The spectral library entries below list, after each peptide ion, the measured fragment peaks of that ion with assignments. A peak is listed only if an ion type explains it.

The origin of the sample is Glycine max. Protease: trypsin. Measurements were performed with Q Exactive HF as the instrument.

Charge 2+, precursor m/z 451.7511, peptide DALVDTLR
72.082:0.167 imm V
74.061:0.022 imm T
86.097:1.000 imm L/I
88.040:0.042 a1
157.134:0.030 internal AL-CO
158.093:0.028 y1-NH3
159.077:0.380 a2
175.119:0.177 y1
185.129:0.019 internal AL
185.165:0.141 internal LV-CO
187.071:0.340 b2
213.160:0.043 internal LV
215.103:0.020 internal VD
215.139:0.020 internal TL
271.177:0.040 y2-NH3
272.161:0.021 a3
300.155:0.116 b3
316.150:0.026 internal VDT
389.250:0.244 y3
487.247:0.023 y4-NH3
504.278:0.366 y4
603.346:0.402 y5
716.429:0.128 y6
Match confidence: secure

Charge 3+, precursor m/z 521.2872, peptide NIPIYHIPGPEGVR
110.072:0.246 imm H
136.076:0.301 imm Y
175.119:0.201 y1
183.149:0.166 internal IP-CO
200.139:0.933 a2
211.144:0.156 internal IP
223.155:0.102 internal HI-CO
228.134:0.112 b2
251.149:0.095 internal HI
301.129:0.187 internal YH
331.208:0.118 y3
414.213:0.154 internal IYH
483.271:0.150 y13^3
511.266:0.323 internal PIYH
614.326:0.102 y6
624.351:0.125 internal PIYHI
711.377:1.000 y7
824.461:0.151 y8
1124.580:0.091 y10
Match confidence: secure

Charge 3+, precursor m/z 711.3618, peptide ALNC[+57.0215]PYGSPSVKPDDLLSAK
147.112:0.248 y1
157.097:0.098 internal SP-CO
157.133:1.000 a2
185.091:0.183 internal SP
185.128:0.720 b2
201.123:0.232 y2-NH3
218.150:0.111 y2
228.134:0.257 internal LN
233.128:0.444 internal PY-CO
247.086:0.113 internal NC[+57.0215]-CO
261.124:0.207 internal PY
266.150:0.105 internal PSV-H2O
275.080:0.391 internal NC[+57.0215]
284.160:0.329 internal PSV
299.170:0.423 b3
305.182:0.374 y3
405.176:0.365 internal PYGS
412.253:0.096 internal PSVK
418.264:0.077 y4
531.350:0.192 y5
646.387:0.082 y6
840.445:0.085 y8-H2O
858.454:0.821 y8
986.551:0.348 y9
1269.696:0.517 y12
1413.772:0.087 y14
Match confidence: secure